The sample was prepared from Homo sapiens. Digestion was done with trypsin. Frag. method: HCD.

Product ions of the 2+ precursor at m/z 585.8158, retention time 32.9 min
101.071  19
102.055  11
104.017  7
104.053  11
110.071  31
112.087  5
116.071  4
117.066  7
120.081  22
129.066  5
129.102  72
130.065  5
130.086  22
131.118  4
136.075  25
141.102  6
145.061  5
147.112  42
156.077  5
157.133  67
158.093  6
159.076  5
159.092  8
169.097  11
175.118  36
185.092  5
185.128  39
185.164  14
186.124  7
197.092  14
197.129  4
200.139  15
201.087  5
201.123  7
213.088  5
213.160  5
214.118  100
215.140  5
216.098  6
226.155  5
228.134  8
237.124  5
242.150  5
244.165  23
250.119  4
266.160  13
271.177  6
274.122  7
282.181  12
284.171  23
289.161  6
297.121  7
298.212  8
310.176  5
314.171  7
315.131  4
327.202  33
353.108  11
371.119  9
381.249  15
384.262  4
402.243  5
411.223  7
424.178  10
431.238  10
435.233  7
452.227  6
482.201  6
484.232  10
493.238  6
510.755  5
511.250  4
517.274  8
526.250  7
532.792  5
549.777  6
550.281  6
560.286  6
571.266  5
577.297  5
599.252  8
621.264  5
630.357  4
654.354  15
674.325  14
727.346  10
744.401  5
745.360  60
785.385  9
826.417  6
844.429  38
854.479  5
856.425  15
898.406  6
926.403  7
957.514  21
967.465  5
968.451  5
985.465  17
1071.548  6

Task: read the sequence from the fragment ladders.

The precursor sits at m/z 585.8158 with charge 2+, so the neutral mass is 1169.617 Da.

y series, C-terminal end first, starting from the mass of water plus a proton (19.018):
y1 147.112: +128.094 = K
y2 284.171: +137.059 = H
y3 431.238: +147.067 = F
y4 560.286: +129.048 = E
y5 674.325: +114.039 = N
y6 745.360: +71.035 = A
y7 844.429: +99.069 = V
y8 957.514: +113.085 = L/I
y9 1071.548: +114.034 = N
Intact peptide (MH+) less the final y ion: 99.08 = V

b fragments, read from the N-terminus, starting with one proton (1.007):
b2 214.118: +213.111 = possibly G + R, or N + V (order not shown)
b3 327.202: +113.084 = L/I

The matched peptide reads VNLVANEFHK and has a calculated mass of 1169.619 Da. Telling L from I takes more than these masses.

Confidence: 99%
Peak identities: 102.055 -> imm. E; 110.071 -> imm. H; 120.081 -> imm. F; 129.102 -> y1-H2O; 130.086 -> y1-NH3; 147.112 -> y1; 186.124 -> a2; 197.092 -> b2-NH3; 214.118 -> b2; 266.160 -> y2-H2O; 284.171 -> y2; 297.121 -> internal ANE-H2O; 310.176 -> b3-NH3; 315.131 -> internal ANE; 327.202 -> b3; 431.238 -> y3; 560.286 -> y4; 577.297 -> prec-NH3++; 674.325 -> y5; 727.346 -> y6-H2O; 745.360 -> y6; 826.417 -> y7-H2O; 844.429 -> y7; 957.514 -> y8; 1071.548 -> y9